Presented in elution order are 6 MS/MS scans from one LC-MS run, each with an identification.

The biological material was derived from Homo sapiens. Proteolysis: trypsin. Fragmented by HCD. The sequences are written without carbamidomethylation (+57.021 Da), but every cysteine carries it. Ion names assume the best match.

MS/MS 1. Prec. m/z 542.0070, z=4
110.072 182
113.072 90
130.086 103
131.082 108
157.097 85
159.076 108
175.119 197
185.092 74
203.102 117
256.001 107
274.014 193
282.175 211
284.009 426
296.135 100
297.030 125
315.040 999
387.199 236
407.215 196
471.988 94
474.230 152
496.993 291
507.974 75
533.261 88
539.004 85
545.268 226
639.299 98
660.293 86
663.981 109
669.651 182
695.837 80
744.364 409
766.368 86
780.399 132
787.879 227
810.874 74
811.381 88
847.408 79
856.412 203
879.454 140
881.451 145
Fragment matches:
ion	m/z
Imm-H	110.072
a2	131.082
int(SP-CO)	157.097
b2	159.076
y1	175.119
int(SP)	185.092
int(TT)	203.102
b6++	296.135
y3	387.199
y4	474.230
y5	545.268
y11++	639.299
y6	660.293
y18+++	669.651
y12++	695.837
y13++	744.364
y14++	787.879
b15++	810.874
b15++ iso1	811.381
y15-H2O++	847.408
y15++	856.412
Candidates, best first:
1. GTTGHHSPLFRGQEDASPDR (confidence 99%)
Precursor error: -2.6 ppm | Backbone bonds with an ion: 11 of 19 | Species: Homo sapiens

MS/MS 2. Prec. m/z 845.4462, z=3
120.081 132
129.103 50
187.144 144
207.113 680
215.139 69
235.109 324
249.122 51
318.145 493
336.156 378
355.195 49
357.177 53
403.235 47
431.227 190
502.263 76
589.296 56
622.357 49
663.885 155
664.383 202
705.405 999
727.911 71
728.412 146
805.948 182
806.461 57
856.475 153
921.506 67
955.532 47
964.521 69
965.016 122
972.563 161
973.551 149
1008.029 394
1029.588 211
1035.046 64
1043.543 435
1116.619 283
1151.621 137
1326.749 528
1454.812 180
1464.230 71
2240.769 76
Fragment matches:
ion	m/z
Imm-F	120.081
y1-H2O	129.103
int(TL-CO)	187.144
a2	207.113
int(TL)	215.139
b2	235.109
int(FT)	249.122
b3-H2O	318.145
b3	336.156
int(PISG)	355.195
b4-H2O	431.227
b5-H2O	502.263
b6-H2O	589.296
y13++	663.885
y13++ iso1	664.383
y6	705.405
y15++	727.911
y17++	805.948
y18++	856.475
y9-NH3	955.532
y20++	964.521
y20++ iso1	965.016
y9	972.563
y21++	1008.029
y10	1029.588
y22-NH3++	1035.046
y22++	1043.543
y11	1116.619
y13	1326.749
y15	1454.812
Candidates, best first:
1. SFTLASSETGVGAPISGPGIPGRFTK (confidence 99%)
Precursor error: -0.3 ppm | Backbone bonds with an ion: 13 of 25 | Species: Homo sapiens

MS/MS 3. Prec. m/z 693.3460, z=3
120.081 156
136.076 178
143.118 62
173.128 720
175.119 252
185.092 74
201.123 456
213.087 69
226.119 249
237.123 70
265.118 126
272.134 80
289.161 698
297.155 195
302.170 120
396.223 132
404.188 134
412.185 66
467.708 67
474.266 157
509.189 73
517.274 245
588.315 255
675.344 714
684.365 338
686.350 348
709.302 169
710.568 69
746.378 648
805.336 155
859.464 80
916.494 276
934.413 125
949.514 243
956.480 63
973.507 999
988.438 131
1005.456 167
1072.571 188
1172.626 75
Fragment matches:
ion	m/z
Imm-Y	136.076
a2	173.128
y1	175.119
int(DP-CO)	185.092
b2	201.123
int(DP)	213.087
int(PQ)	226.119
int(TY-CO)	237.123
int(TY)	265.118
y2-NH3	272.134
y2	289.161
int(PQA)	297.155
b3	302.170
int(PQAV)	396.223
y3	404.188
int(DPQA)	412.185
int(TYED)	509.189
y4	517.274
y5	588.315
y6	675.344
b6	709.302
y7	746.378
y8	859.464
y9	916.494
b8	934.413
y10-NH3	956.480
y10	973.507
b9-NH3	988.438
b9	1005.456
y11	1072.571
Candidates, best first:
1. TVTYEDPQAVGGLASALDNR at M+1 (confidence 90%)
Backbone bonds with an ion: 15 of 19 | Species: Homo sapiens

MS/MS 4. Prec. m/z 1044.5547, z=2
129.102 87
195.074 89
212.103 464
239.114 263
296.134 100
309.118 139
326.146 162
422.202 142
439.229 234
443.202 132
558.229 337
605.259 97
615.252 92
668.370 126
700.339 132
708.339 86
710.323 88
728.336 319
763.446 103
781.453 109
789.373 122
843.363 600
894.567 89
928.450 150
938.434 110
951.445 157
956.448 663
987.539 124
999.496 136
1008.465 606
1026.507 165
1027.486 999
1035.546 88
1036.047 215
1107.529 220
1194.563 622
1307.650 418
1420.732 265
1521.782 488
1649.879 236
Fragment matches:
ion	m/z
b2-NH3	195.074
b2	212.103
b3-NH3	309.118
b3	326.146
b4-NH3	422.202
b4	439.229
b6	668.370
y6	708.339
b7-H2O	763.446
b7	781.453
y8	951.445
y18++	987.539
y9	1008.465
precursor-H2O++	1035.546
precursor-NH3++	1036.047
y10	1107.529
y11	1194.563
y12	1307.650
y13	1420.732
y14	1521.782
y15	1649.879
Candidates, best first:
1. NPNLKTLLSVGGWNFGSQR (confidence 99%)
Precursor error: +1.7 ppm | Backbone bonds with an ion: 12 of 18 | Species: Homo sapiens

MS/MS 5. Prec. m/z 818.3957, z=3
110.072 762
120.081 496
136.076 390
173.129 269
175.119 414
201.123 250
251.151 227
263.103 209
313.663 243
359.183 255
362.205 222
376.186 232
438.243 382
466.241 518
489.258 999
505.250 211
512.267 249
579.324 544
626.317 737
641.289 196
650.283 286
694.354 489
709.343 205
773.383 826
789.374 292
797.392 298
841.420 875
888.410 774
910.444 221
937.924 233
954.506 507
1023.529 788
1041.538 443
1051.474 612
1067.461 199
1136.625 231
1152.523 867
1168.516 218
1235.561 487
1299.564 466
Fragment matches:
ion	m/z
Imm-H	110.072
Imm-F	120.081
Imm-Y	136.076
a2	173.129
y1	175.119
b2	201.123
int(HL)	251.151
int(DF)	263.103
y5++	313.663
int(LDF)	376.186
a4	438.243
b4	466.241
y4	489.258
b9-H2O++	512.267
b5	579.324
y5	626.317
y10++	650.283
b6	694.354
y6	773.383
b7	841.420
y7	888.410
y15++	937.924
b8	954.506
b9-H2O	1023.529
b9	1041.538
y8	1051.474
y9	1152.523
y10-CH4SO	1235.561
y10	1299.564
Candidates, best first:
1. ISQHLDFISIM[Oxidation]TYDFHGAWR (confidence 99%)
Precursor error: +0.8 ppm | Backbone bonds with an ion: 15 of 19 | Species: Homo sapiens

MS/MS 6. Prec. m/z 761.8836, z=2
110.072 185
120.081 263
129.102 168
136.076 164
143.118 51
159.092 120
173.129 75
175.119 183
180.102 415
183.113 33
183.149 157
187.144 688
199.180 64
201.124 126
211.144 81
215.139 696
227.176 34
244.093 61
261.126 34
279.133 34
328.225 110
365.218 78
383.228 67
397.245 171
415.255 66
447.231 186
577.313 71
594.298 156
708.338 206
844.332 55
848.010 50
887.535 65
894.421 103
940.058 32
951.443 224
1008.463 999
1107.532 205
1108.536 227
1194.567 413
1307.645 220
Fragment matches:
ion	m/z
Imm-F	120.081
Imm-W	159.092
int(LS-CO)	173.129
y1	175.119
int(LS-H2O)	183.113
a2	187.144
int(LL-CO)	199.180
int(LS)	201.124
b2	215.139
int(LL)	227.176
b3	328.225
b4-H2O	397.245
b4	415.255
y4	447.231
y5	594.298
y6	708.338
y7	894.421
y8	951.443
y9	1008.463
y10	1107.532
y10 iso1	1108.536
y11	1194.567
y12	1307.645
Candidates, best first:
1. TLLSVGGWNFGSQR at M+1 (confidence 90%)
Backbone bonds with an ion: 10 of 13 | Species: Homo sapiens